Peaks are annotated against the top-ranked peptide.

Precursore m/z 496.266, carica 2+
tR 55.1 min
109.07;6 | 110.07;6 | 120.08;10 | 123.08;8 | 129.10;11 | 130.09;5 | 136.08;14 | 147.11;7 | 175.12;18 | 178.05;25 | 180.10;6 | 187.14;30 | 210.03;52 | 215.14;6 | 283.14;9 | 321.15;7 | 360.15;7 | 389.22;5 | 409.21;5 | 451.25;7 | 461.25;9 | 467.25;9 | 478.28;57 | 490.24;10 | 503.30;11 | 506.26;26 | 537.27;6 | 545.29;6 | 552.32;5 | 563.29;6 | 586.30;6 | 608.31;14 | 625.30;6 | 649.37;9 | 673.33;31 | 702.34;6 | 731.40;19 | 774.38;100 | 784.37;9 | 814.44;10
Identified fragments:
y1 +R 175.12
y5 503.30
y7 +DL 731.40
y8-64 814.44
Candidate: IM(+15.99)DLVTAGR
Est. probability: 90%
Elemental formula: C41H74N12O14S | Matched intensity: 10% | Cleavages seen: 3 of 8 | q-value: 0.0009 | From protein: Glycoside hydrolase (CHLRE_03g171050v5, A0A2K3DX29) | Residues whose order the peaks leave open: I1-M2, D3-L4, V5-G8

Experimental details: The analysed material came from Chlamydomonas reinhardtii. Recorded for this sample: material: isolated lipid droplets; treatment: nitrogen starvation; genotype: wild type. Proteins were proteolysed with trypsin. Acquisition was done on Q Exactive HF.